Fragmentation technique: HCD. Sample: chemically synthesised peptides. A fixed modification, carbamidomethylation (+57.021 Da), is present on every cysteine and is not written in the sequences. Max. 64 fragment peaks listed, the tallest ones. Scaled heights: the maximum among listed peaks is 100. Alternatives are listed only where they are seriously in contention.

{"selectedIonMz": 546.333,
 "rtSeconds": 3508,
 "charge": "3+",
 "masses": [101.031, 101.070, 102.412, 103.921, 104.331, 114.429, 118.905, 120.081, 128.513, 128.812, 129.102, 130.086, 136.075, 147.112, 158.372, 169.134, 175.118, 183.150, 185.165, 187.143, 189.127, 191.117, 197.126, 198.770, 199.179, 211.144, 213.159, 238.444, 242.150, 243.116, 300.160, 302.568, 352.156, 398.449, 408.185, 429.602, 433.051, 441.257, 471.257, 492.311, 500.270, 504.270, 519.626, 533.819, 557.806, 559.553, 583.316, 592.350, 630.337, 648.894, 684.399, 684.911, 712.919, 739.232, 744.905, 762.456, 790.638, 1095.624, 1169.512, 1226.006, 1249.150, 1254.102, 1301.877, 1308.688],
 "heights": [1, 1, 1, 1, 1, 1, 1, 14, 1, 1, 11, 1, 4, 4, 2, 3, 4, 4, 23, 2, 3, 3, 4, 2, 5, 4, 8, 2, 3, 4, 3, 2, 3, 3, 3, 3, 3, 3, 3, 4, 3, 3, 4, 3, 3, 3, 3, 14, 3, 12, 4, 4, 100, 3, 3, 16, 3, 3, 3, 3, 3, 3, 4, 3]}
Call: LVGALAELLRAALGGGR
Estimated probability: 0.90
Other candidates: none close
Molecular formula: C72H129N23O20
Monoisotopic mass: 1635.9784 Da
Explained intensity: 54%
Backbone bonds with an ion: 7 of 16
Observed mass: 1635.977 Da
Fragment assignments: 175.12 y1; 492.31 y10^2; 592.35 y12^2; 648.89 y13^2; 684.40 y14^2; 712.92 y15^2; 762.46 y16^2; 213.16 b2; 1095.62 y11-NH3; 185.17 a2; 242.15 internal GAL